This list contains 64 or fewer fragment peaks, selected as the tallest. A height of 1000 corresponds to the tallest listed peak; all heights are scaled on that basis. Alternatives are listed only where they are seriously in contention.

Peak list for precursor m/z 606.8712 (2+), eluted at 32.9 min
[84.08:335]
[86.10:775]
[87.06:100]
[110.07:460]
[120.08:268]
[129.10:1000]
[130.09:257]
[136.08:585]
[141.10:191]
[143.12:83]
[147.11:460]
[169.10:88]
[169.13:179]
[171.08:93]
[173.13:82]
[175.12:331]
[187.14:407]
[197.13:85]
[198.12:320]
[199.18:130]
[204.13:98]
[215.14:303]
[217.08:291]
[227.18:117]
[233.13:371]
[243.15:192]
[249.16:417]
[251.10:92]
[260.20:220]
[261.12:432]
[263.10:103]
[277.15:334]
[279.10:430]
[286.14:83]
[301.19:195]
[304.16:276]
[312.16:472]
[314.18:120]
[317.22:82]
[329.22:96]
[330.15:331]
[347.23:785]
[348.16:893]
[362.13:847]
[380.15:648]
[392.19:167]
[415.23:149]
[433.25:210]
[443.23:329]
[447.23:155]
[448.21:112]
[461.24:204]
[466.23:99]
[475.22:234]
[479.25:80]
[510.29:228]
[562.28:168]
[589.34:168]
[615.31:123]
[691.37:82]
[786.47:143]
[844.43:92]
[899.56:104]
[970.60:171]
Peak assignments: [(147.11, "y(1) +K"), (786.47, "y(8)"), (899.56, "y(9) +L"), (970.60, "y(10) +A"), (243.15, "b(2) +GK[Carbamidomethyl]"), (314.18, "b(3) +A"), (129.10, "y(1)-H2O"), (130.09, "y(1)-NH3"), (84.08, "imm. K-NH3"), (86.10, "imm. L/I")]
Interpretation: GK[Carbamidomethyl]ALAVVVEAAK (confidence 0.30) or [Carbamidomethyl]-GKALAVVVEAAK (confidence 0.05)
Too few site-determining ions to place the modification firmly.
Observed mass: 1211.728 Da

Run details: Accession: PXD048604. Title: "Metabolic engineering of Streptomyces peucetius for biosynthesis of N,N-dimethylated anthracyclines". The sample under study is from Streptomyces peucetius subsp. caesius. Digested with trypsin. Spectra from Q Exactive HF, fragmentation method HCD.